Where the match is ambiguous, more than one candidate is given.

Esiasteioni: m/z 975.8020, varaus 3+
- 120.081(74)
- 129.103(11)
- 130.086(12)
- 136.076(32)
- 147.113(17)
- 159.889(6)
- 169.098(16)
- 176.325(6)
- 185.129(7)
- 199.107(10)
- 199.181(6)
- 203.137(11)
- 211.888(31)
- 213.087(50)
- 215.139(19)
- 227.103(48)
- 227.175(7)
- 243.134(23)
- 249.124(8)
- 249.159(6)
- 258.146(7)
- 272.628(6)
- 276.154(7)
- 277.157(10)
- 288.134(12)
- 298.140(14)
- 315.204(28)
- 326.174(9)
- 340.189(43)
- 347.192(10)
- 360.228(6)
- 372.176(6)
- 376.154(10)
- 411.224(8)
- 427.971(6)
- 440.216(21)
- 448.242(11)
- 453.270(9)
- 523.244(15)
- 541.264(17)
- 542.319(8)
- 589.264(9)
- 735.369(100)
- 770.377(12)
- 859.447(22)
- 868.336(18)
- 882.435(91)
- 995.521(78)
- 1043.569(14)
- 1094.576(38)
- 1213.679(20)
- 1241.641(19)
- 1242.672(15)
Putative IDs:
1. IEESDMYLYPDLNTFVIFPW[Trp->Kynurenin]TAEK | 0.85
Modified residues: oxidation to kynurenine on W20; Calculated mass: 2924.3830 Da; Bond coverage: 12 of 23; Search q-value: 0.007; From protein: Glutamine synthetase (glnA, P12425); Position in protein: 63-86; Taxon: Bacillus subtilis; Measured neutral mass: 2924.384 Da
What each peak is:
735.369: y6
882.435: y7
995.521: y8
120.081: imm. F
213.087: int. PD
1094.576: y9
136.076: imm. Y
243.134: b2
440.216: int. YLY
215.139: a2
1241.641: y10
868.336: b7
147.113: y1
541.264: int. PDLNT
130.086: y1-NH3
288.134: int. PW[Trp->Kynurenin]
129.103: y1-H2O
448.242: y4
347.192: y3
277.157: int. YL
589.264: int. PW[Trp->Kynurenin]TAE
249.124: int. TF
258.146: y2-H2O
276.154: y2
360.228: int. FVI
372.176: b3
249.159: int. YL-CO

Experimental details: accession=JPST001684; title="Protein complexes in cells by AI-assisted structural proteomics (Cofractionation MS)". The biological source of the sample is Bacillus subtilis subsp. subtilis str. 168. The study maps protein–protein interactions in Bacillus subtilis by combining in-cell crosslinking MS, co-fractionation MS and AlphaFold-Multimer structure prediction. In this co-fractionation dataset, lysates of cells crosslinked in vivo with DSSO and of untreated cells (three replicates each) were separated by size exclusion chromatography and fractions analysed by label-free LC-MS/MS to compare co-elution profiles. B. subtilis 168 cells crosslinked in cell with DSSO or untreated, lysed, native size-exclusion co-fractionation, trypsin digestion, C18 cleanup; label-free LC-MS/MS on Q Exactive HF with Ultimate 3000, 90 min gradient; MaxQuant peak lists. Sample details: strain: 168. Proteins were cut into peptides with trypsin.